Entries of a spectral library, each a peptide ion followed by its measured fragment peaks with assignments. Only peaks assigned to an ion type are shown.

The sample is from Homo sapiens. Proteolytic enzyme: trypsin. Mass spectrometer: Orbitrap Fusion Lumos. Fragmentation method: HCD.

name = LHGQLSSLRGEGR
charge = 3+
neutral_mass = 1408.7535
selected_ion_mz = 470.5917
175.119:2 "y1"
186.087:3 "internal-GQ"
195.087:2 "internal-HG"
223.155:7 "a2"
232.140:6 "y2"
251.150:20 "b2"
308.171:1 "b3"
418.204:2 "y4"
431.230:2 "y8 2+"
432.897:66 "y12 3+"
436.225:3 "b4"
464.587:2 "precursor-H2O 3+"
487.772:4 "y9 2+"
551.801:8 "y10 2+"
557.278:1 "y5-NH3"
571.306:2 "y11-H2O 2+"
571.800:2 "y11-NH3 2+"
580.312:100 "y11 2+"
648.841:8 "y12 2+"
757.394:2 "y7-NH3"
844.425:3 "y8-NH3"
957.509:2 "y9-NH3"
Confidence: 99%

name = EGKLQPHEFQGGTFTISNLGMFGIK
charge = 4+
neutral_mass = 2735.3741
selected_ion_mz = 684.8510
187.144:11 "internal-TI-CO"
201.123:4 "internal-IS"
202.082:11 "internal-SN"
215.139:4 "internal-TI"
221.128:4 "internal-TF-CO"
231.113:9 "internal-TF-H2O"
249.123:4 "internal-TF"
297.156:4 "b3-H2O"
315.166:6 "b3"
317.218:15 "y3"
393.159:7 "internal-GMFG"
410.240:5 "b4-H2O"
428.250:7 "b4"
464.287:19 "y4"
538.298:7 "b5-H2O"
553.271:5 "b15 3+"
553.605:9 "b15 3+ M+1"
556.309:15 "b5"
595.327:11 "y5"
597.799:5 "b10 2+"
639.288:4 "internal-PHEFQ"
645.815:4 "b12-H2O 2+"
646.316:6 "b12-H2O 2+ M+1"
652.349:100 "y6"
654.820:10 "b12 2+"
655.321:12 "b12 2+ M+1"
696.339:27 "b13-H2O 2+"
696.840:37 "b13-H2O 2+ M+1"
705.344:30 "b13 2+"
705.845:34 "b13 2+ M+1"
765.432:30 "y7"
769.872:10 "b14-H2O 2+"
770.374:16 "b14-H2O 2+ M+1"
778.878:14 "b14 2+"
807.395:5 "b22 3+"
820.397:35 "b15-H2O 2+"
820.898:65 "b15-H2O 2+ M+1"
829.402:19 "b15 2+"
829.903:37 "b15 2+ M+1"
862.449:7 "y8-NH3"
876.939:4 "b16-H2O 2+"
877.440:6 "b16-H2O 2+ M+1"
879.475:35 "y8"
919.463:5 "b8"
920.459:6 "b17-H2O 2+"
920.955:10 "b17-H2O 2+ M+1"
949.482:19 "y9-NH3"
966.507:83 "y9"
977.476:5 "b18-H2O 2+"
1062.565:6 "y10-NH3"
1079.591:17 "y10"
1163.616:4 "y11-NH3"
1164.615:4 "y11-NH3 M+1"
1180.639:7 "y11"
Confidence: 99%